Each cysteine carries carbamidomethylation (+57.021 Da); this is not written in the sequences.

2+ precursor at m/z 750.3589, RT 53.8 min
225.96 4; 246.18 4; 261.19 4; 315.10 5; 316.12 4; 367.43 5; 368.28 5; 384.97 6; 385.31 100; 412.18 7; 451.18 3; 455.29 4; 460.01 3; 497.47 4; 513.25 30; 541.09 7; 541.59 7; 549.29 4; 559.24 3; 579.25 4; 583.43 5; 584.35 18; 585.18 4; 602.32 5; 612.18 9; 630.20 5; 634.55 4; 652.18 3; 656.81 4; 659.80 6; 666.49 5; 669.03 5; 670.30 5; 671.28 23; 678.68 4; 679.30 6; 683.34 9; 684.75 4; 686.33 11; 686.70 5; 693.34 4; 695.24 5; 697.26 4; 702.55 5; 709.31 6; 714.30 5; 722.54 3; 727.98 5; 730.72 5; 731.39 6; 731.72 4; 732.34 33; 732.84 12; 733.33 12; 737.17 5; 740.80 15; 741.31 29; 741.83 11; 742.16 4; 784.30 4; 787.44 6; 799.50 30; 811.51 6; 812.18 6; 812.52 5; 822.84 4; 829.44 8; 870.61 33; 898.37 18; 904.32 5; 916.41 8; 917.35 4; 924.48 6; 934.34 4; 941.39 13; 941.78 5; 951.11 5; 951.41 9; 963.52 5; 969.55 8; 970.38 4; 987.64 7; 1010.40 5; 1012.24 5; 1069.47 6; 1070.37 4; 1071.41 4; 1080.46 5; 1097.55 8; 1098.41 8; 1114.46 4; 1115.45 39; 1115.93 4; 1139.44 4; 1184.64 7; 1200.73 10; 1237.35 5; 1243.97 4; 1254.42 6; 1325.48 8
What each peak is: y3 (385.31) | b3-H2O (412.18) | y4 (513.25) | b4 (559.24) | y5 (584.35) | y5 iso1 (585.18) | a5 (602.32) | b5-H2O (612.18) | b5 (630.20) | y6 (671.28) | b6-H2O (683.34) | y12++ (686.33) | prec-H2O++ (741.31) | y7 (799.50) | b7 (829.44) | y8 (870.61) | b8-H2O (898.37) | b8 (916.41) | b8 iso1 (917.35) | y9-NH3 (924.48) | y9 (941.39) | b9-H2O (969.55) | b10-H2O (1097.55) | b10-NH3 (1098.41) | b10 (1115.45) | y11 (1184.64) | b12 (1325.48)
Best hit: EWNEAAQSAQPIR [very high]
Mods: none; Elemental formula: C64H98N20O22; Monoisotopic mass: 1498.7165 Da; Precursor mass error: -8.8 ppm; Intensity explained: 52%; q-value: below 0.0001; Organism: Prymnesium parvum; Measured neutral mass: 1498.703 Da; Stretches of unproven order: N3-E4, P11-I12

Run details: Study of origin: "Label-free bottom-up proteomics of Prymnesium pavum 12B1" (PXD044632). Sample species: Prymnesium parvum. Proteins were digested with trypsin. Setup: Orbitrap Fusion, CID. Fragment tolerance: 0.5 m/z.